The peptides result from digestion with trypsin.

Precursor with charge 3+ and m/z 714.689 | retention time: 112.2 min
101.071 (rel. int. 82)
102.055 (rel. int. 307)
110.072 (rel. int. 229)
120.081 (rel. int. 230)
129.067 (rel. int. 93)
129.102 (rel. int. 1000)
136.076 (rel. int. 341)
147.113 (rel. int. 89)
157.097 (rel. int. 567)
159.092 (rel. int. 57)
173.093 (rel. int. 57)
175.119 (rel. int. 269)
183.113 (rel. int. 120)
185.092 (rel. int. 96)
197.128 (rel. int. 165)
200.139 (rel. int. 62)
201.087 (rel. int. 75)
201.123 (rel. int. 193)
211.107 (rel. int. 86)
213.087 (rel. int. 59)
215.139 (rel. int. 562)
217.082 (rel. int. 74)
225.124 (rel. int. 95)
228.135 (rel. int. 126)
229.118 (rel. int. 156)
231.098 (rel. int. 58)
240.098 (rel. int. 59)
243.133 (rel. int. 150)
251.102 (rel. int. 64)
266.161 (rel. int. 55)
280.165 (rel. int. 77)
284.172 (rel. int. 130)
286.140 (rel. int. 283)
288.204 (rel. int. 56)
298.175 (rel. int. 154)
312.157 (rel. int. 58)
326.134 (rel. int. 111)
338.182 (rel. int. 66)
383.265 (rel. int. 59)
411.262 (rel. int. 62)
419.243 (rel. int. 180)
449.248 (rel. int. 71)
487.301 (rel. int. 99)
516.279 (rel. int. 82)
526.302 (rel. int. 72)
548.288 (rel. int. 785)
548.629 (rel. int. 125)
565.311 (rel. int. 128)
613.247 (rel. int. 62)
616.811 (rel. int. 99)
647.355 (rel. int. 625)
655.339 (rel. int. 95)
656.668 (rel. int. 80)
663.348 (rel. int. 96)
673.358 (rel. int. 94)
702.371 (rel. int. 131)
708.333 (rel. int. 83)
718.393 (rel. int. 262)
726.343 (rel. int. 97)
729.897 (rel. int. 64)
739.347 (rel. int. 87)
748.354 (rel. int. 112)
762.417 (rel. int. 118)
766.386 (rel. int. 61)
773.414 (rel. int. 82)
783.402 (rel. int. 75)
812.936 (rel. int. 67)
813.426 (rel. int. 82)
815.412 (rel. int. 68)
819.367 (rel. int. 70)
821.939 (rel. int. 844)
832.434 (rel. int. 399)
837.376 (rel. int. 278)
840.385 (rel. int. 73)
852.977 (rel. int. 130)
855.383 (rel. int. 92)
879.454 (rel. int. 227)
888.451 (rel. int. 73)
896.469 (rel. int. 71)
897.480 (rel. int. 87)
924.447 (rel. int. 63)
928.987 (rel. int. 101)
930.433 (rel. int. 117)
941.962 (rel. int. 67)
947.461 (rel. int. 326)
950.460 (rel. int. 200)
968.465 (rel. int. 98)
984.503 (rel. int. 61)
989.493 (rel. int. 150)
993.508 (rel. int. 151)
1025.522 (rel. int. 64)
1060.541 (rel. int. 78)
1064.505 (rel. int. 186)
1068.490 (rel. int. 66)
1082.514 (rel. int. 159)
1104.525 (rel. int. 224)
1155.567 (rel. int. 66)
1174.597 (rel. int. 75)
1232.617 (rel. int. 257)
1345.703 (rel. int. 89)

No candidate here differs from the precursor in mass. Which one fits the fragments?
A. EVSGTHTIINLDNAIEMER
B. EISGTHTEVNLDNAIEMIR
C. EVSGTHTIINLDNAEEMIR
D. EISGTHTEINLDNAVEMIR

D = EISGTHTEINLDNAVEMIR. Matched b and y ion counts: 4 for A, 9 for B, 7 for C and 17 for D.

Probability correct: 99%
Ions assigned: 102.06 (a1), 110.07 (imm. H), 175.12 (y1), 215.14 (a2), 225.12 (b2-H2O), 243.13 (b2), 288.20 (y2), 312.16 (b3-H2O), 419.24 (y3), 548.29 (y4), 647.36 (y5), 708.33 (b7-H2O), 718.39 (y6), 726.34 (b7), 739.35 (b14-H2O(2+)), 748.35 (b14(2+)), 815.41 (y7-NH3), 832.43 (y7), 837.38 (b8-H2O), 855.38 (b8), 930.43 (y8-NH3), 941.96 (y17-NH3(2+)), 947.46 (y8), 950.46 (y17(2+)), 968.47 (b9), 1060.54 (y9), 1064.51 (b10-H2O), 1082.51 (b10), 1174.60 (y10)